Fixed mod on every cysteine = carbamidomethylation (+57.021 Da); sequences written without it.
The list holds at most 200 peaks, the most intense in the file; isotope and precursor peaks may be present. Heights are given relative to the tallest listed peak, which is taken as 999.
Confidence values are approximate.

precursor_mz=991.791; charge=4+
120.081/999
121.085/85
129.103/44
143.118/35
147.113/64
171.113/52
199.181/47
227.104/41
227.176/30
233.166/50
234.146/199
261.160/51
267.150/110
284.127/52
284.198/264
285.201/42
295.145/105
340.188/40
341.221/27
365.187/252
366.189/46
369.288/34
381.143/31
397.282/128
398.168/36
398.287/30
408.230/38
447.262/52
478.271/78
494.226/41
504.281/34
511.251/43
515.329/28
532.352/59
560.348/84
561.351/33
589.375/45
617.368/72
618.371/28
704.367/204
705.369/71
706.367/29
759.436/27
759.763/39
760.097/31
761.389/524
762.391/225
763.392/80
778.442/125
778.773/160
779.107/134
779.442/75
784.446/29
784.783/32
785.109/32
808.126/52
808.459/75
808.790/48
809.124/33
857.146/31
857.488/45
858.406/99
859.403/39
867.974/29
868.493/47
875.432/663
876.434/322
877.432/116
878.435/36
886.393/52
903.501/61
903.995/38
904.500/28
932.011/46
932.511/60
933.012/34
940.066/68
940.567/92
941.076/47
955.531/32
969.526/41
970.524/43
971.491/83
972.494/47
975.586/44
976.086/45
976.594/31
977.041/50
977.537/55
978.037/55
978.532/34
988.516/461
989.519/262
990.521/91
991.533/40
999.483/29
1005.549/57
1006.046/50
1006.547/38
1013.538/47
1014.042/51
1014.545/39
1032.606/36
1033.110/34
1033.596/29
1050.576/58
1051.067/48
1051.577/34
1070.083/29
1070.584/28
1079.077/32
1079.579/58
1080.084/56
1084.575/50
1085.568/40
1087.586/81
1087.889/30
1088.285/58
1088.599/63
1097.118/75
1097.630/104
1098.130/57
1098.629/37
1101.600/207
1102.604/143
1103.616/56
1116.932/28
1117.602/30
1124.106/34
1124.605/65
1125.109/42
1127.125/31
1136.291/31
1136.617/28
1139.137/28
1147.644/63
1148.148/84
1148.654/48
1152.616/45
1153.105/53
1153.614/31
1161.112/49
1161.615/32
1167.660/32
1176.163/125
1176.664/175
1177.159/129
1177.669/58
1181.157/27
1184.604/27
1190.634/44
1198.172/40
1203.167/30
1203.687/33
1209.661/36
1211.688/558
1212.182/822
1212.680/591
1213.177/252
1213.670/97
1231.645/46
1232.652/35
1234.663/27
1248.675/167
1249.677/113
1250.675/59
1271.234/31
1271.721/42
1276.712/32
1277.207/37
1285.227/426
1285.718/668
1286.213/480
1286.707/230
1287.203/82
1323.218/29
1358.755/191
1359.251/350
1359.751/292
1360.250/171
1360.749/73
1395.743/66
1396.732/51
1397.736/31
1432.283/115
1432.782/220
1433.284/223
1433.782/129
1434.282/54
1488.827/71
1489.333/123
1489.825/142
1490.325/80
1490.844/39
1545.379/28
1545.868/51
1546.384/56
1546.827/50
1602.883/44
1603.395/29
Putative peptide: GILLYGPPGTGKTLIARAVANETGAFFFLINGPEIMSK (prob. 99%)
Mods: none; Molecular formula: C184H291N45O50S; Calculated monoisotopic mass: 3963.1332 Da; Explained intensity: 80%; Protein match: Transitional endoplasmic reticulum ATPase (VCP, P55072); Position in protein: 240-277; Protein's organism: Homo sapiens
Annotated peaks: Imm-F 120.081; b25^2 M+1 1212.182; b26^2 M+1 1285.718; y8 875.432; b25^2 M+2 1212.680; b25^2 1211.688; y7 761.389; b26^2 M+2 1286.213; y9 988.516; b26^2 1285.227; b27^2 M+1 1359.251; y8 M+1 876.434; b27^2 M+2 1359.751; b3 284.198; y9 M+1 989.519; y3 365.187; b25^2 M+3 1213.177; b26^2 M+3 1286.707; y7 M+1 762.391; b28^2 M+2 1433.284; b28^2 M+1 1432.782; y10 1101.600; y6 704.367; y2 234.146; b27^2 1358.755; b24^2 M+1 1176.664; b27^2 M+3 1360.250; y11 1248.675; y10 M+1 1102.604; b29^2 M+2 1489.825; b24^2 M+2 1177.159; b28^2 M+3 1433.782; b4 397.282; b24^2 1176.163; b29^2 M+1 1489.333; y8 M+2 877.432; b28^2 1432.283; y11 M+1 1249.677; internal-FF-CO 267.150; internal-FF 295.145; y8-NH3 858.406; b19^2 M+1 940.567; y9 M+2 990.521; Imm-F M+1 121.085; b23^2 M+1 1148.148; b5 560.348; y9-NH3 971.491; y7 M+2 763.392; b29^2 M+3 1490.325; y4 478.271; b22^2 1097.118; b25^3 M+1 808.459; b6 617.368; y6 M+1 705.369; b29^2 1488.827; b19^2 940.066; y12 1395.743; y1 147.113; b23^2 1147.644; y11 M+2 1250.675; a5 532.352; b24^2 M+3 1177.669; y10 M+2 1103.616; y37^4 977.537; b2 171.113; internal-GPE 284.127; b25^3 808.126; internal-LLYG 447.262; internal-FL 261.160; b30^2 M+1 1545.868; internal-FL-CO 233.166; y10-NH3 1084.575; b25^3 M+2 808.790; b23^2 M+2 1148.654; b19^2 M+2 941.076; b9 868.493; internal-IL-CO 199.181; y9-NH3 M+1 972.494; y11-NH3 1231.645; y3 M+1 366.189; a6 589.375; b20^2 M+1 976.086; b26^3 M+1 857.488; y1-H2O 129.103; b20^2 975.586; b3 M+1 285.201; internal-PE 227.104; y9 M+3 991.533; internal-PEI 340.188; y8-NH3 M+1 859.403; internal-FFL 408.230; b26-NH3^2 M+1 1277.207; y8 M+3 878.435; internal-NGPE 398.168; b21^2 1032.606; y11-NH3 M+1 1232.652; a2 143.118; a4 369.288; b21^2 M+1 1033.110; b5 M+1 561.351; b25^3 M+3 809.124; b24^3 M+1 784.783; b26-NH3^2 1276.712; b24-NH3^2 1167.660; b26^3 857.146; b20^2 M+2 976.594; internal-IL 227.176; b4 M+1 398.287; b25-NH3^2 1203.167; b24^3 784.446; y6 M+2 706.367; y18-NH3^2 999.483; b6 M+1 618.371; b23-NH3^2 1139.137; b30^2 1545.379; internal-LIN 341.221

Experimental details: Sample from Homo sapiens. Digestion of the proteins employed trypsin. Fragmented by HCD.